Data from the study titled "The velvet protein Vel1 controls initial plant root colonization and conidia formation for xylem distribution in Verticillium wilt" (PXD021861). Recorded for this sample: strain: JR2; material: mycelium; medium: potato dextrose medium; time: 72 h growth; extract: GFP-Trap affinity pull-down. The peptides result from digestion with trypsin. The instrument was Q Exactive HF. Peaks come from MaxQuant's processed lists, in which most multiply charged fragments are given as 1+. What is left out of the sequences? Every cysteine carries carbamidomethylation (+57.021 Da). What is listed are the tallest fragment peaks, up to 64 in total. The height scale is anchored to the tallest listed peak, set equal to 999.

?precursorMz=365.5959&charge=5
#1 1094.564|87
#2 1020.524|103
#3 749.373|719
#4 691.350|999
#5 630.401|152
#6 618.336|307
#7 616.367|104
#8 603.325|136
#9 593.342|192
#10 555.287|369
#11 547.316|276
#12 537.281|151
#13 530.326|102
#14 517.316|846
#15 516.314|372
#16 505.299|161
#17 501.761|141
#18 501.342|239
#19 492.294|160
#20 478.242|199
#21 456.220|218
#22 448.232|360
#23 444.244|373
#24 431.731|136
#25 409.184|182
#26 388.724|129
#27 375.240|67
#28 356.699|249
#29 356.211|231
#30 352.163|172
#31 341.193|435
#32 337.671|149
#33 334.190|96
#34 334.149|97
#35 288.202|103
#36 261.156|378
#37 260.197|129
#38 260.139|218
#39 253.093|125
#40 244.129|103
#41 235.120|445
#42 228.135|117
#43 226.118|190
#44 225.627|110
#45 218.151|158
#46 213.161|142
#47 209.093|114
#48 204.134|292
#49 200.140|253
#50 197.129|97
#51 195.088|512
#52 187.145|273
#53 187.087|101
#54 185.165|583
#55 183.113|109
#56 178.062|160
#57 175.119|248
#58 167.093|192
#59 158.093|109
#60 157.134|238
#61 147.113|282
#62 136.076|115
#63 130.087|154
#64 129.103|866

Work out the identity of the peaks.
147.113 y1 +K
204.134 y2 +G
341.193 y3 +H
456.220 y4 +D
555.287 y5 +V
749.373 y7 +GH
431.731 y8++ +I
1020.524 y10 +GT
244.129 b2 +DK
478.242 b4 +PH
691.350 b6 +VN
129.103 y1-H2O
130.087 y1-NH3
537.281 y5-H2O
501.761 y10-H2O++
226.118 b2-H2O
337.671 b6-NH3++
334.190 int PHV
352.163 int HVD
409.184 int GHVD
448.232 int PHVN
618.336 int PHVNIG

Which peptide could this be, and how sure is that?
DKPHVNIGTIGHVDHGK
Certainty: 99%

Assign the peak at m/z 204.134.
m/z 204.134 = y2; the last 2 residues (GK), charge 1+.

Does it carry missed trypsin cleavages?
There are none.

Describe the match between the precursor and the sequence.
A theoretical m/z of 365.5960 puts the error at -0.4 ppm.